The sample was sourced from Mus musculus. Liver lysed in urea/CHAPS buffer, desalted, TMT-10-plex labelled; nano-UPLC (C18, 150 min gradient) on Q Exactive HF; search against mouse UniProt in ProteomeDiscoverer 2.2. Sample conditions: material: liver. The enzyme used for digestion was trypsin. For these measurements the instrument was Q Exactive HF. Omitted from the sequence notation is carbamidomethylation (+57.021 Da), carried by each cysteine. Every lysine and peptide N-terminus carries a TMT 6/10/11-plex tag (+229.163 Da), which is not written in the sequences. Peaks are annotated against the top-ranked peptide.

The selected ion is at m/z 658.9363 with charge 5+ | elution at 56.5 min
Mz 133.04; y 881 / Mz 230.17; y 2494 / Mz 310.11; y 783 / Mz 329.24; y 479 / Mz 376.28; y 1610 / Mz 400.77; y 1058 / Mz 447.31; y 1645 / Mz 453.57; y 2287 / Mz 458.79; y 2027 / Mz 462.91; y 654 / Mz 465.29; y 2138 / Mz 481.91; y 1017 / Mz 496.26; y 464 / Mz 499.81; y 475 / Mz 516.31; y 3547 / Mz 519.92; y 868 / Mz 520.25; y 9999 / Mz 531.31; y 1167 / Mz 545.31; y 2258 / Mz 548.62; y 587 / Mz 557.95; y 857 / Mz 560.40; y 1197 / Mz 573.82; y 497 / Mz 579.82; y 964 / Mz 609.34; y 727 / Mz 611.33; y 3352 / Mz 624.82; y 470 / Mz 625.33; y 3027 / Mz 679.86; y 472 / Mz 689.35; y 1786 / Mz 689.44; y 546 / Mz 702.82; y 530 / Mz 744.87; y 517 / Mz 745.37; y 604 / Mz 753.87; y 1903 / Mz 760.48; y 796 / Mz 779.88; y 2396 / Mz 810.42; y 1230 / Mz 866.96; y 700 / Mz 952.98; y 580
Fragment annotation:
133.04: immonium C(cam)
230.17: tag ion
310.11: internal HGD
329.24: b1
376.28: y1
400.77: b3(2+)
447.31: y2
458.79: y6(2+)
462.91: b7(3+)
465.29: b4(2+)
481.91: b8(3+)
516.31: y7(2+)
520.25: b9(3+)
545.31: b5(2+)
557.95: b10(3+)
560.40: y3
573.82: y8(2+)
609.34: y9(2+)
625.33: b6(2+)
689.35: y10(2+)
689.44: y4
744.87: y11-18(2+)
745.37: y11-18(2+)+i
753.87: y11(2+)
760.48: y5
779.88: b9(2+)
810.42: y12(2+)
866.96: y13(2+)
952.98: y15(2+)
Putative peptide: VNKECCHGDLLECADDRAELAK (confidence 99%)
Mods: only the fixed ones
Theoretical neutral mass: 3289.6462 Da
Error: -0.3 ppm
Explained intensity: 80%
Bond coverage: 20 of 21
Protein: Albumin (Alb, P07724)
Neutral mass: 3289.645 Da
Stretches of unproven order: N2-K3